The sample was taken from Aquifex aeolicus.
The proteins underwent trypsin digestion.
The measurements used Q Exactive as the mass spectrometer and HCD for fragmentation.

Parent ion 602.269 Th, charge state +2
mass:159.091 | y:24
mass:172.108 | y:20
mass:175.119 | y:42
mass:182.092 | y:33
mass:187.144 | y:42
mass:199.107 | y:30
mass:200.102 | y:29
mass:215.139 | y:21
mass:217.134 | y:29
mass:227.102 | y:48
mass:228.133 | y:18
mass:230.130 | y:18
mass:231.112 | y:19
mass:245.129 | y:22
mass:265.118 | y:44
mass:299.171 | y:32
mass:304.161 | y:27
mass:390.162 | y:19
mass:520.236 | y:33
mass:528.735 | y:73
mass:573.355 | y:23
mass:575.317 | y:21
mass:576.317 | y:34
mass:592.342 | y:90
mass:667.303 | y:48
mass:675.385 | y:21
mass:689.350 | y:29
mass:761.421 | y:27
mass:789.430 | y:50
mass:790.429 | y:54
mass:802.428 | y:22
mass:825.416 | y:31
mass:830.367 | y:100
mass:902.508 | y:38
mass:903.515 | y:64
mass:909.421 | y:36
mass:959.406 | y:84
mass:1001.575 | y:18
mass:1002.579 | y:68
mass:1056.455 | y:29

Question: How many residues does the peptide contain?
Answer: 9 amino acid residues.

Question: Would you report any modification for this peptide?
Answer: No modification to report.

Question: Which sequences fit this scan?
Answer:
1. FPEYFSEER | very strong

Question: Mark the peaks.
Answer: 830.367 -> y6, 959.406 -> y7, 528.735 -> y8++, 667.303 -> y5, 175.119 -> y1, 520.236 -> y4, 217.134 -> a2, 1056.455 -> y8, 304.161 -> y2, 245.129 -> b2

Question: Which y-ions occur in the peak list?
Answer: y1, y2, y4, y5, y6, y7 and y8.

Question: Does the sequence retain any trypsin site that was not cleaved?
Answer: None present.

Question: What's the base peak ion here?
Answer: At m/z 830.367 the ion is y6, which denotes the last 6 residues (YFSEER), charge 1+.